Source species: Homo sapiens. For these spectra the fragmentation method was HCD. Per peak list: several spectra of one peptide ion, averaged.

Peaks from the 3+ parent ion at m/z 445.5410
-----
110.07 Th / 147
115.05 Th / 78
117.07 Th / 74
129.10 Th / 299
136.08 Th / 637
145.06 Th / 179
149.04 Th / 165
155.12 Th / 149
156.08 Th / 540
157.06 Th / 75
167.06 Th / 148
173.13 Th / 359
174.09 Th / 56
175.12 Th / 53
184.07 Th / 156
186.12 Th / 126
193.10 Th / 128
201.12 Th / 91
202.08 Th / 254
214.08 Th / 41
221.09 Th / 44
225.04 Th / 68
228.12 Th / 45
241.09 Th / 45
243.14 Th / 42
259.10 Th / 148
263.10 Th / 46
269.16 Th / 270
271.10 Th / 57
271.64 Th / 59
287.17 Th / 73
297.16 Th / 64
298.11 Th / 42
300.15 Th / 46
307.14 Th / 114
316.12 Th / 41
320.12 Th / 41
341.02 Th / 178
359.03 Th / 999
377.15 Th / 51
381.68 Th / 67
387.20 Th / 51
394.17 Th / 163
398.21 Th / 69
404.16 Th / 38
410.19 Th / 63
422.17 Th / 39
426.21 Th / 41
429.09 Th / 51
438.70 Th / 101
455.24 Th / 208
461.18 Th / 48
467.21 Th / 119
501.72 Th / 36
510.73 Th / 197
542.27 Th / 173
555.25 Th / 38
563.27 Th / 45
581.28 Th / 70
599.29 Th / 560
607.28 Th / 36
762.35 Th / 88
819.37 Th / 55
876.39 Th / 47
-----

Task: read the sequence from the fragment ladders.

The neutral mass is 1333.601 Da for the 3+ precursor at m/z 445.5410.

y series, reading in from the C-terminus, initial value water plus a proton (19.018):
y1 156.08: +137.06 = H
y 398.21: +242.13 = maybe E + L/I, or K + N; order not shown
y 455.24: +57.03 = G
y 542.27: +87.03 = S
y 599.29: +57.02 = G
y 762.35: +163.06 = Y
y 819.37: +57.02 = G
y 876.39: +57.02 = G
MH+ minus the last y ion: 458.22 = unidentified residues

Series: b; read from: N-terminus; start: a proton (1.007):
b 115.05: +114.04 = maybe N, or G + G
b 202.08: +87.03 = S

Across the two ladders, b 202.08 to the complement of y 876.39: 257.15 = maybe E + K, or R + T; order not shown

That gives [gap 114.04]S[gap 257.15]GGYGSG[gap 242.13]H; these steps do not settle the rest.

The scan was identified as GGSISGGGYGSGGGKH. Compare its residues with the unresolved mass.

114.04 Da is GG, whose residues add up to 114.043.
257.15 Da is ISG, whose residues add up to 257.138.
242.13 Da is GGK, whose residues add up to 242.138.
Calculated mass 1333.601 Da; observed 1333.601 Da.

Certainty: 99%
Ions assigned: y1 = 156.08 | y4 = 398.21 | y5 = 455.24 | y5^2 = 228.12 | y6 = 542.27 | y6^2 = 271.64 | y7 = 599.29 | y7^2 = 300.15 | y8 = 762.35 | y8^2 = 381.68 | y9 = 819.37 | y9^2 = 410.19 | y10 = 876.39 | y10^2 = 438.70 | y11^2 = 467.21 | y12^2 = 510.73 | b2 = 115.05 | b3 = 202.08 | y7-18 = 581.28 | y12-18^2 = 501.72 | b3-18 = 184.07 | b4-18 = 297.16 | b8-18 = 555.25 | a3 = 174.09 | internal GS-28 = 117.07 | internal GS = 145.06 | internal SI-28 = 173.13 | internal GK = 186.12 | internal GY-28 = 193.10 | internal SI = 201.12 | internal GY = 221.09 | internal GGK = 243.14 | internal SGGG = 259.10 | immonium H = 110.07 | immonium Y = 136.08